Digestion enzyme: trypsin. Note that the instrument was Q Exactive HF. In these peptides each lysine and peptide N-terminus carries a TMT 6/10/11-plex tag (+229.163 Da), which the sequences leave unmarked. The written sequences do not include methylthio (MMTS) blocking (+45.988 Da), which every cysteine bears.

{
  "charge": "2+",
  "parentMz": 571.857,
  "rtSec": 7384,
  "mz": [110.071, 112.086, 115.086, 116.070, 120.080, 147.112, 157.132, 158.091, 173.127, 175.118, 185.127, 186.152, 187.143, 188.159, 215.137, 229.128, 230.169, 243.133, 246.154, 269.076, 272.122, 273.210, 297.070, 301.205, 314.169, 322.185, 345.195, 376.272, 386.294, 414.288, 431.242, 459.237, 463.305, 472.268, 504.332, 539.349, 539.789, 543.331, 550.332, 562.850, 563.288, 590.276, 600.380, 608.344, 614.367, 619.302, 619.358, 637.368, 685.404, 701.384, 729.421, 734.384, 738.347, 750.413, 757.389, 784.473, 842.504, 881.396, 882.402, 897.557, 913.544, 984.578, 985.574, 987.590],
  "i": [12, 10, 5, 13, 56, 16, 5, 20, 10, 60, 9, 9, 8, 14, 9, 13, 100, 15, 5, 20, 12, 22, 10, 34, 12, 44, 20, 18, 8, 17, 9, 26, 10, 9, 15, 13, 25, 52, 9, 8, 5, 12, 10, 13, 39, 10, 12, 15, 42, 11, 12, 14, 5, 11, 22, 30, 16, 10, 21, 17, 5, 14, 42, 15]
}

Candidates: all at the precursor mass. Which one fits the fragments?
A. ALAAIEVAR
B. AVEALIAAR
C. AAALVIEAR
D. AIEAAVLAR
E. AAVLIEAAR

It is D, AIEAAVLAR. Matching the b and y ions to the spectrum gives 7 for A, 5 for B, 5 for C, 12 for D and 5 for E.

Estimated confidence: confident, 99%
Interpreted peaks: R-NH3 immonium = 112.086, y1-NH3 = 158.091, y1 = 175.118, y2-NH3 = 229.128, cleaved tag = 230.169, y2 = 246.154, internal EAA = 272.122, a1 = 273.210, b1 = 301.205, internal IEA = 314.169, a2 = 386.294, b2 = 414.288, b3 = 543.331, parent-H2O^2 = 562.850, y6 = 600.380, b4 = 614.367, b5 = 685.404, y7 = 729.421, b6 = 784.473, y8 = 842.504, b7 = 897.557